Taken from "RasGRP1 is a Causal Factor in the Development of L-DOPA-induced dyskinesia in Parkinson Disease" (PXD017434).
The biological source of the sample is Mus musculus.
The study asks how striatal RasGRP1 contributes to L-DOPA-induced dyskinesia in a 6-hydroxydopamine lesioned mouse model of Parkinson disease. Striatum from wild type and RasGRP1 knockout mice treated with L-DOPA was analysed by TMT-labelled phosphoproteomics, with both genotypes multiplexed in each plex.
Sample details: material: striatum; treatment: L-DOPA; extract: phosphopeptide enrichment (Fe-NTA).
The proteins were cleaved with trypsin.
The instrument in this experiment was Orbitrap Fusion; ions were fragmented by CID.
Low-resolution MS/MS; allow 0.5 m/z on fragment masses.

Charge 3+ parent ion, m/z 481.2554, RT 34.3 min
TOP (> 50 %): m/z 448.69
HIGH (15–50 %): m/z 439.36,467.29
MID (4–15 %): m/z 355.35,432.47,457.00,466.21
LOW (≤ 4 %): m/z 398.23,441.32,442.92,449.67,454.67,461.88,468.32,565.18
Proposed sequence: (tmt)-APS(ph)PAPRPPSR
How sure: 0.90
PTMs: a TMT 6/10/11-plex tag on the N-terminus and phosphorylation on S3 | Elemental formula: C57[13C]4H102N18[15N]O19P | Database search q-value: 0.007 | Taxon: Mus musculus | Precursor neutral mass: 1440.744 Da
Assigned peaks:
448.69,parent-H3PO4+++
439.36,y8++
467.29,b3-H3PO4
355.35,y6++
398.23,b2
468.32,b3-H3PO4 M+1
565.18,b3